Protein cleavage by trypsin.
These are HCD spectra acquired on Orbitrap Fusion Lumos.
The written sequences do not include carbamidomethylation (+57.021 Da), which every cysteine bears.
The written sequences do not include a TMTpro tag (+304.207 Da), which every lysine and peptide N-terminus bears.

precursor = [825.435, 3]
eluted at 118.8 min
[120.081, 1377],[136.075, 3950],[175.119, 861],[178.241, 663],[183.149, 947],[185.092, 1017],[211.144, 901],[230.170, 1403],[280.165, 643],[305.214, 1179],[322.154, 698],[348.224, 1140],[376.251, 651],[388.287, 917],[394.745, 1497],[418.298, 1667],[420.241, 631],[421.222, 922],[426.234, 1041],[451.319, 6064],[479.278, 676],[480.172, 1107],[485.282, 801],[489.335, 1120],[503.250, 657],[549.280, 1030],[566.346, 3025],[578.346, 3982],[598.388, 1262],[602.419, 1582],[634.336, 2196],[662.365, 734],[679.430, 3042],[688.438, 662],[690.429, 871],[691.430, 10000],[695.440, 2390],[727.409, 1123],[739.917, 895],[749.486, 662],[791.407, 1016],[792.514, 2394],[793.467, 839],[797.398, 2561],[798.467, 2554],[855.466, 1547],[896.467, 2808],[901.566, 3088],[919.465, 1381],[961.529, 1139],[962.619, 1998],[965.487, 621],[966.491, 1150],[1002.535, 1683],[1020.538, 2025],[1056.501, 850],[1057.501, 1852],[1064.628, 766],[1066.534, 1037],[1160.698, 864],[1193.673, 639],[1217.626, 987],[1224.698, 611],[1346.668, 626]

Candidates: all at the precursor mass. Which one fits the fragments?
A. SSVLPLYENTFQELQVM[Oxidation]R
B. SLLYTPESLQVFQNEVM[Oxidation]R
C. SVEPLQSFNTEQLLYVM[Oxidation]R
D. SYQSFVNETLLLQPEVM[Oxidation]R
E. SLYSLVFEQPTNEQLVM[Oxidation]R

Option A.

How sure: 99%
Ions assigned:
- y1+, 175.119
- y2+, 322.154
- y3+, 421.222
- y4+, 549.280
- y5+, 662.365
- y6+, 791.407
- y7+, 919.465
- y8+, 1066.534
- b2+, 479.278
- b3+, 578.346
- b4+, 691.430
- b6+, 901.566
- b7+, 1064.628
- b8+, 1193.673
- y4-CH4SO+, 485.282
- y6-CH4SO+, 727.409
- y7-CH4SO+, 855.466
- y8-CH4SO+, 1002.535
- y10-CH4SO+, 1217.626
- y11-CH4SO+, 1346.668
- internal-PLYE, 503.250
- imm. F, 120.081
- imm. Y, 136.075
- intact tag, 305.214